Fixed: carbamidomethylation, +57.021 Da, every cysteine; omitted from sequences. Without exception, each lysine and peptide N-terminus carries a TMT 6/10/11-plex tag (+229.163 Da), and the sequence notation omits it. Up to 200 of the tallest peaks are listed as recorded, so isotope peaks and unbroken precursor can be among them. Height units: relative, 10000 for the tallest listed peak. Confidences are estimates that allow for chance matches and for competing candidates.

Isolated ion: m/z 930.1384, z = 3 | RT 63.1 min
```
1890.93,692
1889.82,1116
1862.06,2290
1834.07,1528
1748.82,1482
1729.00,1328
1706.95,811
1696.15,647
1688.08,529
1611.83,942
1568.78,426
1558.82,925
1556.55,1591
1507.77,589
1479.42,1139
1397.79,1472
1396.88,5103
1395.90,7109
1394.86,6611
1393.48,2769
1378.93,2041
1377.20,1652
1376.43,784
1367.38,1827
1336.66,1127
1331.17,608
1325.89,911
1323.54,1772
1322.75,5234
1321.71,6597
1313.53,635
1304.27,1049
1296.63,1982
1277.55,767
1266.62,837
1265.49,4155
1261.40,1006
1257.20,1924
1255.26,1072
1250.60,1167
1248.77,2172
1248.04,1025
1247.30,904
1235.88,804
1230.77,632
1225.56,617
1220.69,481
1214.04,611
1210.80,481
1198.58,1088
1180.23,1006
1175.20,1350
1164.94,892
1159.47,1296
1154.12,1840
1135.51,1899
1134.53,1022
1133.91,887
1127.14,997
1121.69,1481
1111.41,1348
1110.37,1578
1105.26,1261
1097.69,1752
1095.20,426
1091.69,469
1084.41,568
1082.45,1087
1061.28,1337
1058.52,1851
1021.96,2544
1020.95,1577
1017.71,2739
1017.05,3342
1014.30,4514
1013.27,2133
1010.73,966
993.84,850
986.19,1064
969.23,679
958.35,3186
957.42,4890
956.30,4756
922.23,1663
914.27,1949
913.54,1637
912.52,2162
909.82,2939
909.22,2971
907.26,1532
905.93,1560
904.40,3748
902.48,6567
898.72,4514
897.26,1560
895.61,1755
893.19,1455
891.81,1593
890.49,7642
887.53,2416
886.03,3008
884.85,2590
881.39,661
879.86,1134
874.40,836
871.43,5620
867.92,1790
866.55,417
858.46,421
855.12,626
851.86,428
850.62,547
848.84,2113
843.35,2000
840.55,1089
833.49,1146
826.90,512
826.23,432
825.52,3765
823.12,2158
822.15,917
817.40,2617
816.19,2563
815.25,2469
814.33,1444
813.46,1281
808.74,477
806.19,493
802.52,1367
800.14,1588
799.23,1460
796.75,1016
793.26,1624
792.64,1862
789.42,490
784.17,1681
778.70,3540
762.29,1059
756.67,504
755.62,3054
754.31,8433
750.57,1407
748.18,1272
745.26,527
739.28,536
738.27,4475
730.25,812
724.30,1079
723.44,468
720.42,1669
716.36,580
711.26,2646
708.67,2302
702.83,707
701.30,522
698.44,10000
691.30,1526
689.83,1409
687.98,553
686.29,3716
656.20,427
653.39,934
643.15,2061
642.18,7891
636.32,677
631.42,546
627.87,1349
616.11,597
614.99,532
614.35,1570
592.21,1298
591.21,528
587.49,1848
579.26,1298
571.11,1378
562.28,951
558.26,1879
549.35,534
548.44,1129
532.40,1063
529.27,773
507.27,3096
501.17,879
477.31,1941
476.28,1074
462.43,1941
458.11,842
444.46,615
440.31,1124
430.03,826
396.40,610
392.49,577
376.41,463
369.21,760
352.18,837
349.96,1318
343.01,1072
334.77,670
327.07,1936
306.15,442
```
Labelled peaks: 738.27 is y6, 1082.45 is y10, 1296.63 is y12 +VD, 1393.48 is y13 +P, 558.26 is b3 +TVQ, 754.31 is b5 +PV, 825.52 is b6 +A, 956.30 is b7 +M, 1225.56 is b10 +GPD, 1395.90 is b12 +GL, 698.44 is b12^2, 1706.95 is b15 +PVD, 1321.71 is b24^2, 1017.05 is b19-H2O^2, 1265.49 is b23^2 or b11-NH3, 739.28 is y6 iso1, 1396.88 is b12 iso1
Candidate sequences:
1) TVQPVAMGPDGLPVDASSVSNNYIQ	90%
Modified residues: only the fixed ones | Calculated mass: 2787.3952 Da | Intensity explained: 19% | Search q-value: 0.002 | Protein match: Catenin delta-1 (CTNND1, O60716) | Species: Homo sapiens | Observed mass: 2787.393 Da | Specificity: one end was not made by the enzyme | Order not shown by the fragments: T1-Q3, P4-V5, G8-D10, G11-L12, V14-D15, A16-V19, S20-I24

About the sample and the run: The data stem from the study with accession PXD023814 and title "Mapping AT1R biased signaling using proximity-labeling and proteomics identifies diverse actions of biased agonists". The sample was sourced from Homo sapiens. Conditions of this sample: material: cells (streptavidin-enriched proximity-labeled proteins); genotype: doxycycline-inducible AT1R-APEX overexpression; extract: biotin-streptavidin enrichment; method: TMT multiplexed labeling, Orbitrap. Digestion of the proteins employed trypsin. Fragmented by CID. Fragment tolerance: 0.5 m/z.